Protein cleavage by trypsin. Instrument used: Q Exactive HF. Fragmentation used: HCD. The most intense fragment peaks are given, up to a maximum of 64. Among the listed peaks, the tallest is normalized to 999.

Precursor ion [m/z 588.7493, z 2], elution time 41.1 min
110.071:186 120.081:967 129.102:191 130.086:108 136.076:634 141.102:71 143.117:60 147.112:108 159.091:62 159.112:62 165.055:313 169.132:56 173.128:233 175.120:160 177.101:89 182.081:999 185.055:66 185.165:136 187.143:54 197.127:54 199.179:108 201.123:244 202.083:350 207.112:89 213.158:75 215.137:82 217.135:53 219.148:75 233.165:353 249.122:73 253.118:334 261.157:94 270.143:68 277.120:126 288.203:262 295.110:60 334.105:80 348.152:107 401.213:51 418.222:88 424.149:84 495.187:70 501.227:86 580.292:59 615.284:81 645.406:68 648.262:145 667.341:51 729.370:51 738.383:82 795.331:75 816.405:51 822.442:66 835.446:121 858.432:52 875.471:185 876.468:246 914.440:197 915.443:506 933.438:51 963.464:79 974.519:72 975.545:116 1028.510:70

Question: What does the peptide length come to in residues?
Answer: 10 residues long.

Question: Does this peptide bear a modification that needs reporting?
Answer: Yes, record oxidation on M6.

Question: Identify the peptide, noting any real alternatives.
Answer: SNIDAM(ox)FEAY
Estimated probability: 0.99

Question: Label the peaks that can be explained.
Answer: y1 at 182.081, immonium F at 120.081, immonium Y at 136.076, b2 at 202.083, y2 at 253.118, b6 at 648.262, int FEA at 348.152, b5 at 501.227, int DAM(ox) at 334.105, b7 at 795.331, int AM(ox)FE at 495.187, b2-NH3 at 185.055

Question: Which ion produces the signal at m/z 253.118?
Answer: The ion observed at m/z 253.118 is y2. It represents the last 2 residues (AY), charge 1+.